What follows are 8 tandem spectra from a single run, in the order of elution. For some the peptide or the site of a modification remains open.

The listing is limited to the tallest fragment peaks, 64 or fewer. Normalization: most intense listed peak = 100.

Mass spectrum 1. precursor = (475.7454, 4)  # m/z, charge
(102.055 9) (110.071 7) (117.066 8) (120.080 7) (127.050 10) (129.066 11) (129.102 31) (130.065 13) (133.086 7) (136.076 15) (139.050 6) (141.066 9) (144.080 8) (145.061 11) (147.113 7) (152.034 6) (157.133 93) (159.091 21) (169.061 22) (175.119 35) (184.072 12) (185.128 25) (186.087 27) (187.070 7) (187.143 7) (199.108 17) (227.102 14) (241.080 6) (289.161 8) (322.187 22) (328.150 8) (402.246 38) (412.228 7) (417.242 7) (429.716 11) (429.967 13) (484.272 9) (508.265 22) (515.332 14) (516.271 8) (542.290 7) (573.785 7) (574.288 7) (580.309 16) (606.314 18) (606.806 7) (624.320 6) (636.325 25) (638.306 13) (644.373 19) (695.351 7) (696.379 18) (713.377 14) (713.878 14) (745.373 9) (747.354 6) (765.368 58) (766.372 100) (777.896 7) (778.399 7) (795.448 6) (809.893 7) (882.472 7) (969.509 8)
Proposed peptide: ALPETIEDAEKM(+15.99)QRPR (probable, 90%)
Organism: Mus musculus
Explained peaks:
(102.055 9)[imm. E] (110.071 7)[?] (117.066 8)[?] (120.080 7)[?] (127.050 10)[?] (129.066 11)[?] (129.102 31)[?] (130.065 13)[?] (133.086 7)[?] (136.076 15)[?] (139.050 6)[?] (141.066 9)[?] (144.080 8)[?] (145.061 11)[?] (147.113 7)[?] (152.034 6)[?] (157.133 93)[a2] (159.091 21)[?] (169.061 22)[?] (175.119 35)[y1] (184.072 12)[?] (185.128 25)[b2] (186.087 27)[?] (187.070 7)[?] (187.143 7)[?] (199.108 17)[?] (227.102 14)[?] (241.080 6)[?] (289.161 8)[?] (322.187 22)[?] (328.150 8)[?] (402.246 38)[?] (412.228 7)[?] (417.242 7)[?] (429.716 11)[y14++++] (429.967 13)[y14++++ M+1] (484.272 9)[y8-CH4SO++] (508.265 22)[?] (515.332 14)[?] (516.271 8)[y8++] (542.290 7)[?] (573.785 7)[y9++] (574.288 7)[y9++ M+1] (580.309 16)[?] (606.314 18)[?] (606.806 7)[?] (624.320 6)[?] (636.325 25)[?] (638.306 13)[y10++] (644.373 19)[?] (695.351 7)[?] (696.379 18)[?] (713.377 14)[y12-CH4SO++] (713.878 14)[y12-CH4SO++ M+1] (745.373 9)[y12++] (747.354 6)[?] (765.368 58)[?] (766.372 100)[?] (777.896 7)[y13-CH4SO++] (778.399 7)[y13-CH4SO++ M+1] (795.448 6)[?] (809.893 7)[y13++] (882.472 7)[?] (969.509 8)[?]

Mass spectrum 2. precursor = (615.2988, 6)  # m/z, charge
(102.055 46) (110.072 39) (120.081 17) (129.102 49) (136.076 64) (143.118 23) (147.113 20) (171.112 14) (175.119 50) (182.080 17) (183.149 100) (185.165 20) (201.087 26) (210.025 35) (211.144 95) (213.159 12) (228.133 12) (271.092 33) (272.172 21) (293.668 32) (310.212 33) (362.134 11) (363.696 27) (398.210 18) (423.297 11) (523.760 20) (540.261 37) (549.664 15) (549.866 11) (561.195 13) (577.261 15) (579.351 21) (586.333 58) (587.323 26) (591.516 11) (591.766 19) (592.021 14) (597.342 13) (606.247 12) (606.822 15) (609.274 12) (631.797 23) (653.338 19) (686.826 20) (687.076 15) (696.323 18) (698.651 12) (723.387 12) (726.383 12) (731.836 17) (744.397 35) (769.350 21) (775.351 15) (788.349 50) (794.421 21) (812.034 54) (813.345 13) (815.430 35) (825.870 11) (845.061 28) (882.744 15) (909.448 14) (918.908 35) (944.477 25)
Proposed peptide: IPIVSSM(+15.99)AEPLVAGPDEKGETSAESEHDAHPAKDR (confident, 99%)
Organism: Mus musculus
Explained peaks:
(102.055 46)[imm. E] (110.072 39)[imm. H] (120.081 17)[?] (129.102 49)[?] (136.076 64)[?] (143.118 23)[int. VA-CO] (147.113 20)[?] (171.112 14)[int. VA] (175.119 50)[y1] (182.080 17)[?] (183.149 100)[a2] (185.165 20)[int. IV-CO] (201.087 26)[int. AE] (210.025 35)[?] (211.144 95)[b2] (213.159 12)[int. IV] (228.133 12)[int. VAG] (271.092 33)[?] (272.172 21)[?] (293.668 32)[y5++] (310.212 33)[int. PIV] (362.134 11)[?] (363.696 27)[?] (398.210 18)[?] (423.297 11)[b4] (523.760 20)[y9++] (540.261 37)[?] (549.664 15)[?] (549.866 11)[?] (561.195 13)[?] (577.261 15)[?] (579.351 21)[b6-H2O] (586.333 58)[y5] (587.323 26)[?] (591.516 11)[?] (591.766 19)[?] (592.021 14)[?] (597.342 13)[?] (606.247 12)[?] (606.822 15)[?] (609.274 12)[?] (631.797 23)[y11++] (653.338 19)[?] (686.826 20)[?] (687.076 15)[?] (696.323 18)[y12++] (698.651 12)[y19+++] (723.387 12)[y6] (726.383 12)[b7-H2O] (731.836 17)[y13++] (744.397 35)[b7] (769.350 21)[y21+++] (775.351 15)[y14++] (788.349 50)[y22+++] (794.421 21)[y7] (812.034 54)[y23+++] (813.345 13)[?] (815.430 35)[b8] (825.870 11)[y15++] (845.061 28)[y24+++] (882.744 15)[y25+++] (909.448 14)[y8] (918.908 35)[y17++] (944.477 25)[b9]

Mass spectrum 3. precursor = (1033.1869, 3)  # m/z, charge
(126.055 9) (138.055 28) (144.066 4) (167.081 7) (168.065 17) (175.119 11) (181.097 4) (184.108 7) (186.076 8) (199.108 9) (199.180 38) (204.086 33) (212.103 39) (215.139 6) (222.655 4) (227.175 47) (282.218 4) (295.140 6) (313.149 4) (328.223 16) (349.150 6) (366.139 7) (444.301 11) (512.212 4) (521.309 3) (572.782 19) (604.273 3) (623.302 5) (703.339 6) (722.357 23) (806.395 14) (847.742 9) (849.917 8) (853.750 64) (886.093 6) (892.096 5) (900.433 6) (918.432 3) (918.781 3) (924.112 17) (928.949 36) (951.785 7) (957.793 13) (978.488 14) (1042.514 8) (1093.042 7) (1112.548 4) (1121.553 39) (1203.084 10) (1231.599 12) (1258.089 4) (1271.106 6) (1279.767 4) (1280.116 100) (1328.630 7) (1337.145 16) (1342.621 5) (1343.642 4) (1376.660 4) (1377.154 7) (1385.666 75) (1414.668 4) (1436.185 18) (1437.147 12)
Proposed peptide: LLTPNPGYGTQVGTSPAPTTPTEEEDLRR (confident, 99%)
Organism: Mus musculus
Explained peaks:
(126.055 9)[?] (138.055 28)[?] (144.066 4)[?] (167.081 7)[?] (168.065 17)[?] (175.119 11)[y1] (181.097 4)[int. TP-H2O] (184.108 7)[int. PN-CO] (186.076 8)[?] (199.108 9)[int. TP] (199.180 38)[a2] (204.086 33)[?] (212.103 39)[int. PN] (215.139 6)[int. LT] (222.655 4)[y3++] (227.175 47)[b2] (282.218 4)[?] (295.140 6)[int. TPN-H2O] (313.149 4)[int. TPN] (328.223 16)[b3] (349.150 6)[?] (366.139 7)[?] (444.301 11)[y3] (512.212 4)[?] (521.309 3)[b5-H2O] (572.782 19)[y9++] (604.273 3)[int. PGYGTQ] (623.302 5)[y10++] (703.339 6)[?] (722.357 23)[y12++] (806.395 14)[y14++] (847.742 9)[?] (849.917 8)[y15++] (853.750 64)[?] (886.093 6)[?] (892.096 5)[?] (900.433 6)[y16++] (918.432 3)[?] (918.781 3)[?] (924.112 17)[y26+++] (928.949 36)[y17++] (951.785 7)[?] (957.793 13)[y27+++] (978.488 14)[y18++] (1042.514 8)[y19++] (1093.042 7)[y20++] (1112.548 4)[y21-H2O++] (1121.553 39)[y21++] (1203.084 10)[y22++] (1231.599 12)[y23++] (1258.089 4)[?] (1271.106 6)[y24-H2O++] (1279.767 4)[?] (1280.116 100)[y24++] (1328.630 7)[y11-H2O] (1337.145 16)[y25++] (1342.621 5)[?] (1343.642 4)[?] (1376.660 4)[y26-H2O++] (1377.154 7)[y26-NH3++] (1385.666 75)[y26++] (1414.668 4)[?] (1436.185 18)[y27++] (1437.147 12)[?]

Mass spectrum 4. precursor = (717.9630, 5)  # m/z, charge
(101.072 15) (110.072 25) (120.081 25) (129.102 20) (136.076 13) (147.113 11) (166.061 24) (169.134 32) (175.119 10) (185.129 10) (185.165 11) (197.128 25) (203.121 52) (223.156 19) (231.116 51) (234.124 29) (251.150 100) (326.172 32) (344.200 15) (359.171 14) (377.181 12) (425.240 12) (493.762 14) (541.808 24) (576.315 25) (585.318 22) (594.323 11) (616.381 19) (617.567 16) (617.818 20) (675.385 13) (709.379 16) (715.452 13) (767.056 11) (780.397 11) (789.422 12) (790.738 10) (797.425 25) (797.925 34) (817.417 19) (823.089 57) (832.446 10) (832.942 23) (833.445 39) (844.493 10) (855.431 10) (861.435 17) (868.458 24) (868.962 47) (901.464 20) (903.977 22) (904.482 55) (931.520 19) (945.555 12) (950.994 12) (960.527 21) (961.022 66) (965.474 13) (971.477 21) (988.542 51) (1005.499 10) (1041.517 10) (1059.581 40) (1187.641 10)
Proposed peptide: LHPVEVGGTDNPAFNHVELNFTDHSGKINGTRL (probable, 90%)
Organism: Mus musculus
Explained peaks:
(101.072 15)[?] (110.072 25)[imm. H] (120.081 25)[imm. F] (129.102 20)[?] (136.076 13)[?] (147.113 11)[?] (166.061 24)[?] (169.134 32)[?] (175.119 10)[?] (185.129 10)[?] (185.165 11)[?] (197.128 25)[?] (203.121 52)[?] (223.156 19)[a2] (231.116 51)[?] (234.124 29)[?] (251.150 100)[b2] (326.172 32)[int. PVE] (344.200 15)[?] (359.171 14)[?] (377.181 12)[?] (425.240 12)[int. PVEV] (493.762 14)[?] (541.808 24)[y10++] (576.315 25)[b5] (585.318 22)[?] (594.323 11)[?] (616.381 19)[?] (617.567 16)[?] (617.818 20)[?] (675.385 13)[b6] (709.379 16)[?] (715.452 13)[?] (767.056 11)[y20+++] (780.397 11)[y14++] (789.422 12)[b8] (790.738 10)[y21+++] (797.425 25)[?] (797.925 34)[?] (817.417 19)[?] (823.089 57)[y22+++] (832.446 10)[?] (832.942 23)[?] (833.445 39)[?] (844.493 10)[?] (855.431 10)[?] (861.435 17)[?] (868.458 24)[?] (868.962 47)[?] (901.464 20)[y16++] (903.977 22)[?] (904.482 55)[?] (931.520 19)[?] (945.555 12)[y9] (950.994 12)[y17++] (960.527 21)[?] (961.022 66)[?] (965.474 13)[?] (971.477 21)[?] (988.542 51)[?] (1005.499 10)[b10] (1041.517 10)[?] (1059.581 40)[?] (1187.641 10)[?]

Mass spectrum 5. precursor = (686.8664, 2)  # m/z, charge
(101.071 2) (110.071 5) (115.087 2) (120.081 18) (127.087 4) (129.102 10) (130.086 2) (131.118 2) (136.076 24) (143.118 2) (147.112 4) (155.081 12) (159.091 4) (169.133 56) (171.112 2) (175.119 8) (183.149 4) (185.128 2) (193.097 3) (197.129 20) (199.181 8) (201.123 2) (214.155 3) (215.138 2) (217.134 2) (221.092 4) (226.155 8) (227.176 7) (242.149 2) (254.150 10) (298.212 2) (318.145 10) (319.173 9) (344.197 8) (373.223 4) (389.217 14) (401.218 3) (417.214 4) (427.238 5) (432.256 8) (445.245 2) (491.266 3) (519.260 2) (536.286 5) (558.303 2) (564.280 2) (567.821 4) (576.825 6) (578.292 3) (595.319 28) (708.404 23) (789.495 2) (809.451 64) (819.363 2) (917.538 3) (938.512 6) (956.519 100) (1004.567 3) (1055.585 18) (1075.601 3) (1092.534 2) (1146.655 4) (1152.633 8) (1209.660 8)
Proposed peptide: YGPVFTIYLGSR (confident, 98%)
Explained peaks:
(101.071 2)[?] (110.071 5)[?] (115.087 2)[?] (120.081 18)[imm. F] (127.087 4)[int. GP-CO] (129.102 10)[?] (130.086 2)[?] (131.118 2)[?] (136.076 24)[imm. Y] (143.118 2)[int. LG-CO] (147.112 4)[?] (155.081 12)[int. GP] (159.091 4)[?] (169.133 56)[int. PV-CO] (171.112 2)[int. LG] (175.119 8)[y1] (183.149 4)[?] (185.128 2)[?] (193.097 3)[a2] (197.129 20)[int. PV] (199.181 8)[?] (201.123 2)[?] (214.155 3)[?] (215.138 2)[int. TI] (217.134 2)[?] (221.092 4)[b2] (226.155 8)[?] (227.176 7)[?] (242.149 2)[?] (254.150 10)[int. GPV] (298.212 2)[?] (318.145 10)[b3] (319.173 9)[y3] (344.197 8)[int. PVF] (373.223 4)[?] (389.217 14)[a4] (401.218 3)[int. GPVF] (417.214 4)[b4] (427.238 5)[?] (432.256 8)[y4] (445.245 2)[int. PVFT] (491.266 3)[?] (519.260 2)[?] (536.286 5)[a5] (558.303 2)[?] (564.280 2)[b5] (567.821 4)[y10-H2O++] (576.825 6)[y10++] (578.292 3)[y5-NH3] (595.319 28)[y5] (708.404 23)[y6] (789.495 2)[?] (809.451 64)[y7] (819.363 2)[?] (917.538 3)[?] (938.512 6)[y8-H2O] (956.519 100)[y8] (1004.567 3)[?] (1055.585 18)[y9] (1075.601 3)[?] (1092.534 2)[?] (1146.655 4)[?] (1152.633 8)[y10] (1209.660 8)[y11]

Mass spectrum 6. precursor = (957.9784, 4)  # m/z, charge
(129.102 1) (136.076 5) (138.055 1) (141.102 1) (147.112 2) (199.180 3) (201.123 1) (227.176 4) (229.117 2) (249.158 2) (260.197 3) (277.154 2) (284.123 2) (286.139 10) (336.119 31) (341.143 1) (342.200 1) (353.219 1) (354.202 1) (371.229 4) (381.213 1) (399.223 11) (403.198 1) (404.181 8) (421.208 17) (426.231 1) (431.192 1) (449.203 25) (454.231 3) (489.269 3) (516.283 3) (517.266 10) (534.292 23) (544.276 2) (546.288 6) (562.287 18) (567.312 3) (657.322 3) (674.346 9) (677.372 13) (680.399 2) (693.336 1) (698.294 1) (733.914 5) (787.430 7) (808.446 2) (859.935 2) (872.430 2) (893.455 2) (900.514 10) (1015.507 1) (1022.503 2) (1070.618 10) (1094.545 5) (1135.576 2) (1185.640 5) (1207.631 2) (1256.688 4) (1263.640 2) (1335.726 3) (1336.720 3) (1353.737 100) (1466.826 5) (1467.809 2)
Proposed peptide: DSAPPETPLSLTLSQNGTTEAPGTSIQLETVQESTTK (possible, 60%)
Explained peaks:
(129.102 1)[y1-H2O] (136.076 5)[?] (138.055 1)[?] (141.102 1)[?] (147.112 2)[y1] (199.180 3)[?] (201.123 1)[?] (227.176 4)[?] (229.117 2)[?] (249.158 2)[?] (260.197 3)[?] (277.154 2)[?] (284.123 2)[?] (286.139 10)[?] (336.119 31)[?] (341.143 1)[?] (342.200 1)[?] (353.219 1)[?] (354.202 1)[?] (371.229 4)[?] (381.213 1)[?] (399.223 11)[?] (403.198 1)[?] (404.181 8)[?] (421.208 17)[?] (426.231 1)[?] (431.192 1)[?] (449.203 25)[?] (454.231 3)[?] (489.269 3)[?] (516.283 3)[?] (517.266 10)[?] (534.292 23)[?] (544.276 2)[?] (546.288 6)[?] (562.287 18)[?] (567.312 3)[?] (657.322 3)[?] (674.346 9)[?] (677.372 13)[?] (680.399 2)[?] (693.336 1)[y6] (698.294 1)[b7] (733.914 5)[?] (787.430 7)[?] (808.446 2)[?] (859.935 2)[y16++] (872.430 2)[?] (893.455 2)[y8] (900.514 10)[?] (1015.507 1)[?] (1022.503 2)[y9] (1070.618 10)[?] (1094.545 5)[?] (1135.576 2)[y10] (1185.640 5)[?] (1207.631 2)[?] (1256.688 4)[?] (1263.640 2)[y11] (1335.726 3)[?] (1336.720 3)[?] (1353.737 100)[?] (1466.826 5)[?] (1467.809 2)[?]

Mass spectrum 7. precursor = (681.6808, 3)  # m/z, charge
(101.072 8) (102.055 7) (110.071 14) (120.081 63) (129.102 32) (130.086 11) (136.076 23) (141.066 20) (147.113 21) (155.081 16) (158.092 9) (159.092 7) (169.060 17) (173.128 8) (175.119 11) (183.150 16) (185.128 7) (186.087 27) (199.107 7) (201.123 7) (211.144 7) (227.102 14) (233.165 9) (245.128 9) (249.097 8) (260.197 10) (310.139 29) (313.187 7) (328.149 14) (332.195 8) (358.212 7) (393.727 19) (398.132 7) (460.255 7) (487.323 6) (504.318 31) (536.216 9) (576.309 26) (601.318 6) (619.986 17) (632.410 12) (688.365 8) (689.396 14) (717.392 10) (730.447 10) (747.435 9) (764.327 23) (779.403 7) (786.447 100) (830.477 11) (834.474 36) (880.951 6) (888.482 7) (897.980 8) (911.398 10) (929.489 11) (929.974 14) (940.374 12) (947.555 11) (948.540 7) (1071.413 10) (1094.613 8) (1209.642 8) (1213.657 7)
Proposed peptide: ANPGFSM(+15.99)LDFLSDKPFIK (confident, 99%)
Organism: Mus musculus
Explained peaks:
(101.072 8)[?] (102.055 7)[?] (110.071 14)[?] (120.081 63)[imm. F] (129.102 32)[y1-H2O] (130.086 11)[y1-NH3] (136.076 23)[?] (141.066 20)[?] (147.113 21)[y1] (155.081 16)[?] (158.092 9)[a2] (159.092 7)[?] (169.060 17)[b2-NH3] (173.128 8)[?] (175.119 11)[?] (183.150 16)[?] (185.128 7)[?] (186.087 27)[b2] (199.107 7)[?] (201.123 7)[?] (211.144 7)[?] (227.102 14)[?] (233.165 9)[?] (245.128 9)[?] (249.097 8)[?] (260.197 10)[y2] (310.139 29)[?] (313.187 7)[?] (328.149 14)[?] (332.195 8)[?] (358.212 7)[int. PFI] (393.727 19)[?] (398.132 7)[?] (460.255 7)[?] (487.323 6)[?] (504.318 31)[y4] (536.216 9)[int. PGFSM(+15.99)] (576.309 26)[?] (601.318 6)[?] (619.986 17)[y16+++] (632.410 12)[y5] (688.365 8)[?] (689.396 14)[?] (717.392 10)[?] (730.447 10)[?] (747.435 9)[y6] (764.327 23)[?] (779.403 7)[?] (786.447 100)[?] (830.477 11)[?] (834.474 36)[y7] (880.951 6)[y15++] (888.482 7)[?] (897.980 8)[?] (911.398 10)[?] (929.489 11)[y16++] (929.974 14)[?] (940.374 12)[?] (947.555 11)[y8] (948.540 7)[?] (1071.413 10)[?] (1094.613 8)[y9] (1209.642 8)[y10] (1213.657 7)[?]
Likely co-fragmented peptide: IAQFLSGIPETVPLSTVNR, charge 3, m/z 681.38; its peaks: y1 175.119, b2 185.128, b3 313.187, b4 460.255, y5 576.309, y6 689.396, b7 717.392, y7 786.447, b8 830.477

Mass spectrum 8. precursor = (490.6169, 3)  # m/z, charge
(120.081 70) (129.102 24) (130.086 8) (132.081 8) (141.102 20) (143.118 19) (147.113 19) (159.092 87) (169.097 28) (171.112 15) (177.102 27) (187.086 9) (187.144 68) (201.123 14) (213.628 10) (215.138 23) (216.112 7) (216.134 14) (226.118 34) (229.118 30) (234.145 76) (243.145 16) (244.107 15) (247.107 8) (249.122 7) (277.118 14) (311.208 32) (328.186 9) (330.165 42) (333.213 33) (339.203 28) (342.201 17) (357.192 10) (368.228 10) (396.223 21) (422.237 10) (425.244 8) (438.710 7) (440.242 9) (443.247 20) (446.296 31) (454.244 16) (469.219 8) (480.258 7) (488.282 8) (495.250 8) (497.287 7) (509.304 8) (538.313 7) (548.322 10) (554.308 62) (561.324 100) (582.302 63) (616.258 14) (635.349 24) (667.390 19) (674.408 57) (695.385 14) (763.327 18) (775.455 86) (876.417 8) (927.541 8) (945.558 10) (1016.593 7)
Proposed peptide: LGWPAGITLDLVSK (confident, 99%)
Organism: Mus musculus
Explained peaks:
(120.081 70)[?] (129.102 24)[y1-H2O] (130.086 8)[y1-NH3] (132.081 8)[?] (141.102 20)[int. PA-CO] (143.118 19)[a2] (147.113 19)[y1] (159.092 87)[imm. W] (169.097 28)[int. PA] (171.112 15)[b2] (177.102 27)[?] (187.086 9)[?] (187.144 68)[?] (201.123 14)[int. LD-CO] (213.628 10)[?] (215.138 23)[y4-NH3++] (216.112 7)[int. GW-CO] (216.134 14)[y2-H2O] (226.118 34)[int. PAG] (229.118 30)[int. LD] (234.145 76)[y2] (243.145 16)[?] (244.107 15)[int. GW] (247.107 8)[?] (249.122 7)[?] (277.118 14)[?] (311.208 32)[?] (328.186 9)[int. DLV] (330.165 42)[int. TLD] (333.213 33)[y3] (339.203 28)[int. PAGI] (342.201 17)[int. LDL] (357.192 10)[b3] (368.228 10)[?] (396.223 21)[?] (422.237 10)[?] (425.244 8)[?] (438.710 7)[?] (440.242 9)[?] (443.247 20)[int. ITLD] (446.296 31)[y4] (454.244 16)[b4] (469.219 8)[?] (480.258 7)[?] (488.282 8)[?] (495.250 8)[?] (497.287 7)[?] (509.304 8)[?] (538.313 7)[?] (548.322 10)[y11-H2O++] (554.308 62)[a6] (561.324 100)[y5] (582.302 63)[b6] (616.258 14)[?] (635.349 24)[?] (667.390 19)[a7] (674.408 57)[y6] (695.385 14)[b7] (763.327 18)[?] (775.455 86)[y7] (876.417 8)[?] (927.541 8)[y9-H2O] (945.558 10)[y9] (1016.593 7)[y10]

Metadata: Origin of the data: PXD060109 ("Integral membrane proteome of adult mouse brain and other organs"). Sample from Mus musculus. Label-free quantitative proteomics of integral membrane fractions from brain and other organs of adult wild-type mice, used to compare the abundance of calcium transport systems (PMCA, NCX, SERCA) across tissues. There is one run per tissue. The digest was prepared with trypsin.